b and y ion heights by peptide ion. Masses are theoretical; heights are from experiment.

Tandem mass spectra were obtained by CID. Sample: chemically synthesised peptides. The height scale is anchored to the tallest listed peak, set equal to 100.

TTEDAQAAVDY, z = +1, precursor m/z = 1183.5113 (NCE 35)
447.172: 2 [b4], 467.214: 1 [y4], 518.209: 3 [b5], 538.251: 2 [y5], 646.268: 12 [b6], 666.309: 5 [y6],
717.305: 20 [b7], 737.346: 2 [y7], 788.342: 37 [b8], 852.373: 9 [y8], 887.411: 100 [b9], 981.416: 2 [y9],
1002.437: 46 [b10]

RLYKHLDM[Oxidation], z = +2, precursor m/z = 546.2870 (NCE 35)
166.053: 23 [y1], 281.080: 12 [y2], 394.164: 8 [y3], 406.250: 23 [b6^2], 433.256: 4 [b3], 463.764: 100 [b7^2],
531.223: 27 [y4], 561.351: 35 [b4], 698.410: 15 [b5], 811.494: 15 [b6], 926.521: 15 [b7]

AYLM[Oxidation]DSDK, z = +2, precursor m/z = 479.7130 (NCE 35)
235.108: 32 [b2], 262.140: 2 [y2], 348.192: 10 [b3], 349.172: 5 [y3], 362.663: 23 [y6^2], 444.194: 19 [y7^2],
464.199: 8 [y4], 495.227: 3 [b4], 610.254: 3 [b5], 611.234: 29 [y5], 697.286: 1 [b6], 724.318: 100 [y6],
812.313: 3 [b7], 887.382: 2 [y7]

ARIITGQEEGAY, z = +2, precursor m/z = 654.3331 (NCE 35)
228.146: 3 [b2], 253.118: 3 [y2], 310.140: 4 [y3], 341.230: 2 [b3], 439.182: 5 [y4], 454.314: 20 [b4],
499.767: 3 [b9^2], 528.278: 11 [b10^2], 555.361: 33 [b5], 563.796: 100 [b11^2], 568.225: 8 [y5], 612.383: 2 [b6],
618.815: 1 [y11^2], 740.441: 11 [b7], 753.305: 9 [y7], 854.353: 20 [y8], 869.484: 10 [b8], 967.437: 2 [y9],
998.527: 12 [b9], 1055.548: 8 [b10], 1080.521: 2 [y10], 1126.585: 15 [b11]

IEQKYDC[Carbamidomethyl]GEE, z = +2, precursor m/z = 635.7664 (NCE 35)
243.134: 24 [b2], 277.103: 3 [y2], 334.124: 4 [y3], 371.193: 12 [b3], 469.208: 3 [b7^2], 494.155: 25 [y4],
497.719: 7 [b8^2], 499.287: 14 [b4], 514.703: 23 [y8^2], 562.240: 100 [b9^2], 579.224: 19 [y9^2], 609.182: 32 [y5],
662.351: 14 [b5], 772.245: 19 [y6], 777.378: 32 [b6], 900.340: 27 [y7], 937.408: 26 [b7], 994.430: 13 [b8],
1028.399: 75 [y8], 1123.472: 29 [b9], 1157.442: 8 [y9]

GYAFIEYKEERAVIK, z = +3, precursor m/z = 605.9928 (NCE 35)
221.092: 11 [b2], 292.129: 11 [b3], 358.227: 11 [y6^2], 422.748: 3 [y7^2], 439.198: 4 [b4], 486.745: 1 [b8^2],
552.282: 3 [b5], 568.327: 6 [y9^2], 632.848: 11 [y10^2], 681.324: 4 [b6], 689.390: 24 [y11^2], 762.925: 100 [y12^2],
778.891: 4 [b13^2], 798.443: 81 [y13^2], 835.433: 13 [b14^2], 844.388: 7 [b7], 1101.525: 3 [b9]

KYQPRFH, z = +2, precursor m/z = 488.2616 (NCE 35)
156.077: 2 [y1], 292.166: 10 [b2], 303.145: 1 [y2], 410.727: 9 [b6^2], 420.224: 100 [b3], 424.214: 14 [y6^2],
459.246: 2 [y3], 556.299: 40 [y4], 673.378: 1 [b5], 684.358: 28 [y5], 820.446: 3 [b6], 847.421: 31 [y6]

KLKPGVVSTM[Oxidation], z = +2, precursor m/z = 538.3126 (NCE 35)
166.053: 7 [y1], 242.186: 23 [b2], 262.681: 2 [b5^2], 267.101: 9 [y2], 354.133: 15 [y3], 361.750: 1 [b7^2],
370.281: 35 [b3], 405.266: 6 [b8^2], 453.201: 21 [y4], 455.790: 17 [b9^2], 467.334: 13 [b4], 474.265: 9 [y9^2],
524.355: 19 [b5], 552.270: 2 [y5], 609.291: 2 [y6], 623.424: 22 [b6], 706.344: 100 [y7], 722.492: 52 [b7],
809.524: 14 [b8], 834.439: 22 [y8], 910.572: 17 [b9], 947.523: 19 [y9]

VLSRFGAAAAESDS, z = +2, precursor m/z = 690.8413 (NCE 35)
213.160: 2 [b2], 221.077: 2 [y2], 300.192: 2 [b3], 308.109: 11 [y3], 401.732: 11 [b8^2], 437.151: 16 [y4],
456.293: 12 [b4], 472.769: 6 [b10^2], 508.189: 27 [y5], 537.291: 21 [b11^2], 579.226: 18 [y6], 580.807: 21 [b12^2],
584.765: 8 [y12^2], 603.361: 14 [b5], 638.320: 100 [b13^2], 641.307: 3 [y13^2], 650.263: 16 [y7], 660.383: 9 [b6],
721.300: 4 [y8], 731.420: 30 [b7], 778.321: 7 [y9], 802.457: 47 [b8], 873.494: 84 [b9], 925.390: 7 [y10],
944.531: 63 [b10], 1073.574: 57 [b11], 1081.491: 3 [y11], 1160.606: 9 [b12], 1168.523: 15 [y12]

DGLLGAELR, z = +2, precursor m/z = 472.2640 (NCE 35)
175.119: 1 [y1], 286.140: 46 [b3], 288.203: 4 [y2], 329.698: 2 [y6^2], 386.240: 4 [y7^2], 399.224: 42 [b4],
417.246: 9 [y3], 456.245: 5 [b5], 488.283: 10 [y4], 527.282: 5 [b6], 545.304: 100 [y5], 656.325: 2 [b7],
658.388: 59 [y6], 769.409: 2 [b8]

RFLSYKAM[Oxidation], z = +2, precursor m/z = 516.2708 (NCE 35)
166.053: 33 [y1], 237.090: 31 [y2], 252.650: 2 [b4^2], 304.177: 2 [b2], 334.182: 1 [b5^2], 365.185: 10 [y3],
398.229: 4 [b6^2], 417.261: 13 [b3], 433.748: 79 [b7^2], 438.220: 3 [y7^2], 504.293: 26 [b4], 528.249: 4 [y4],
615.281: 6 [y5], 667.356: 47 [b5], 728.365: 5 [y6], 795.451: 100 [b6], 866.488: 68 [b7], 875.433: 7 [y7]

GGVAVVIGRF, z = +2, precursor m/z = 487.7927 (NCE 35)
166.086: 27 [y1], 214.119: 7 [b3], 285.156: 16 [b4], 296.184: 2 [y5^2], 322.187: 13 [y2], 345.719: 15 [y6^2],
379.209: 53 [y3], 381.237: 4 [y7^2], 384.224: 39 [b5], 405.253: 100 [b9^2], 430.771: 11 [y8^2], 459.282: 35 [y9^2],
492.293: 3 [y4], 591.361: 47 [y5], 596.377: 45 [b7], 653.398: 11 [b8], 690.430: 13 [y6], 761.467: 69 [y7],
809.499: 72 [b9], 860.535: 3 [y8]

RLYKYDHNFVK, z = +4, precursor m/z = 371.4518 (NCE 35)
135.600: 20 [b2^2], 147.113: 21 [y1], 197.128: 3 [y3^2], 242.143: 7 [b5^3], 246.181: 23 [y2], 254.150: 12 [y4^2],
270.192: 24 [b2], 281.179: 4 [b4^2], 308.152: 26 [y7^3], 322.679: 21 [y5^2], 326.171: 85 [b7^3], 350.850: 7 [y8^3],
362.711: 100 [b5^2], 364.186: 49 [b8^3], 380.193: 16 [y6^2], 393.250: 26 [y3], 405.205: 18 [y9^3], 413.209: 27 [b9^3],
420.224: 22 [b6^2], 433.256: 56 [b3], 446.231: 28 [b10^3], 461.725: 65 [y7^2], 488.754: 71 [b7^2], 507.293: 44 [y4],
525.772: 14 [y8^2], 545.775: 26 [b8^2], 561.351: 16 [b4], 607.304: 2 [y9^2], 619.309: 24 [b9^2], 644.352: 4 [y5],
668.844: 2 [b10^2], 724.414: 1 [b5], 759.378: 2 [y6]

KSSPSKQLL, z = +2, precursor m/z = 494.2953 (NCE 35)
216.134: 18 [b2], 245.186: 23 [y2], 303.166: 20 [b3], 308.177: 2 [b6^2], 343.216: 6 [y6^2], 372.206: 5 [b7^2],
373.245: 26 [y3], 386.732: 2 [y7^2], 400.219: 14 [b4], 428.748: 100 [b8^2], 430.248: 3 [y8^2], 487.251: 12 [b5],
501.340: 5 [y4], 588.372: 5 [y5], 615.346: 42 [b6], 685.424: 52 [y6], 743.405: 20 [b7], 772.456: 47 [y7],
856.489: 5 [b8], 859.488: 79 [y8]